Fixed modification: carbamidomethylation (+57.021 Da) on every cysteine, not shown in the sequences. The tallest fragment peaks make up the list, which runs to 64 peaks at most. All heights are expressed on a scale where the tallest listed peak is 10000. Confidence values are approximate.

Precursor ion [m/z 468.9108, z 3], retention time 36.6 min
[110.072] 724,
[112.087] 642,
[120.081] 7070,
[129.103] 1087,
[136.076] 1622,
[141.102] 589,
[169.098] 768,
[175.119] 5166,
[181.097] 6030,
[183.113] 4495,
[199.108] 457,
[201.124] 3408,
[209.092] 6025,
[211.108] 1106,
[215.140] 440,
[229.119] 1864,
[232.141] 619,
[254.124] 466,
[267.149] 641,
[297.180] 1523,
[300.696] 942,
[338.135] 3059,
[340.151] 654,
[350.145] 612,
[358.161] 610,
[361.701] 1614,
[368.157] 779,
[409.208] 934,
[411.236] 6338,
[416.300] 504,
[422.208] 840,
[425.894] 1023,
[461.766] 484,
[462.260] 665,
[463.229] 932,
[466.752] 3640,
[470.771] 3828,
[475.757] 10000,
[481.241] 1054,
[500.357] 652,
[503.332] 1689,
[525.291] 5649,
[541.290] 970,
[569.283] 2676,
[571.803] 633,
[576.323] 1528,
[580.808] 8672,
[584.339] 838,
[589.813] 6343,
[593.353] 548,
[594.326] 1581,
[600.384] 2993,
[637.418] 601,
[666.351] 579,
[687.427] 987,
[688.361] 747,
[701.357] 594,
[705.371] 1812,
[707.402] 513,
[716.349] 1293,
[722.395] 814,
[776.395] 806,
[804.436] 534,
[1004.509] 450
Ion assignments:
R-NH3 immonium 112.087
Y immonium 136.076
y1 175.119
a2 199.108
internal-EV-CO 201.124
b2-H2O 209.092
internal-EV-H2O 211.108
internal-EV 229.119
y4^2 297.180
b3-H2O 338.135
internal-EVE-H2O 340.151
internal-EVE 358.161
y5^2 361.701
y6^2 411.236
y10^3 425.894
prec-NH3^3 463.229
y7-H2O^2 466.752
y7^2 475.757
y8^2 525.291
y4-NH3 576.323
y9-H2O^2 580.808
y9^2 589.813
y4 593.353
y5-NH3 705.371
y5 722.395
y6-NH3 804.436
Top candidate: EPEVEVEVYRR (confidence 0.99)
PTMs: none
Calculated mass: 1403.7045 Da
Cleavages seen: 8 of 10
Protein: Uncharacterized protein KIAA0930 (KIAA0930, Q6ICG6)
Taxon: Homo sapiens
Measured neutral mass: 1403.711 Da
Order not fixed by the main ion series: V8-R10

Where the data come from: The sample analysed here came from Homo sapiens. Dissociation method: HCD.